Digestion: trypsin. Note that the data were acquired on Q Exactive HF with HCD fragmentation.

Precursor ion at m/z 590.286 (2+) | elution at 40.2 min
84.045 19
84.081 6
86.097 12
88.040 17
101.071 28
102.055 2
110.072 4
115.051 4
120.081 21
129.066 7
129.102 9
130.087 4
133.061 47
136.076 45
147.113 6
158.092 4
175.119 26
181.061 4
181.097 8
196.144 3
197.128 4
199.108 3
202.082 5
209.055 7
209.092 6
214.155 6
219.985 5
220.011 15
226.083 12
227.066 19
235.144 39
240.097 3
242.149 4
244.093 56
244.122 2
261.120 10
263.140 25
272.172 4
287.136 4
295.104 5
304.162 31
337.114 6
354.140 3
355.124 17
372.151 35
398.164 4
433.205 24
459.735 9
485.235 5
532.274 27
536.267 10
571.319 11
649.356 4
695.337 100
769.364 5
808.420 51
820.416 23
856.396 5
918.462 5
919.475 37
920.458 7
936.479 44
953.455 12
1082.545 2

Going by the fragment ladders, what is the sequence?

A neutral mass of 1178.557 Da follows from the precursor at m/z 590.286 with charge 2+.

Here is the y series, read from the C-terminus and starting from water plus a proton (19.018):
y1 175.119: +156.101 = R
y2 304.162: +129.043 = E
y3 433.205: +129.043 = E
y4 532.274: +99.069 = V
y5 695.337: +163.063 = Y
y6 808.420: +113.083 = L/I
y7 936.479: +128.059 = Q
Mass difference, last y ion to MH+: 243.09 = a mass that would fit D + Q, or E + N, or G + W

b ions, from the N-terminus, starting at a proton (1.007):
b2 244.093: +243.086 = a mass that would fit D + Q, or E + N, or G + W
b3 372.151: +128.058 = Q
b4 485.235: +113.084 = L/I

Putting the steps together: <gap 243.086>QLYVEER. This is not a full sequence. Any L could be I.

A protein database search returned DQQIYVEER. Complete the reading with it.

Gap 243.086 -> DQ (243.086)
Total: 1178.557 Da calculated, 1178.557 Da from the precursor.

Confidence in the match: 99%
Fragment ions: imm E-18 = 84.045; imm L/I = 86.097; a1 = 88.040; imm Q = 101.071; imm E = 102.055; imm Y = 136.076; y1-17 = 158.092; y1 = 175.119; int QI-28 = 214.155; b2-18 = 226.083; b2-17 = 227.066; int YV-28 = 235.144; int QI = 242.149; b2 = 244.093; int YV = 263.140; y2-17 = 287.136; y2 = 304.162; b3-18 = 354.140; b3-17 = 355.124; b3 = 372.151; y3 = 433.205; y7-18^2+ = 459.735; b4 = 485.235; y4 = 532.274; y5 = 695.337; y6 = 808.420; y7-18 = 918.462; y7 = 936.479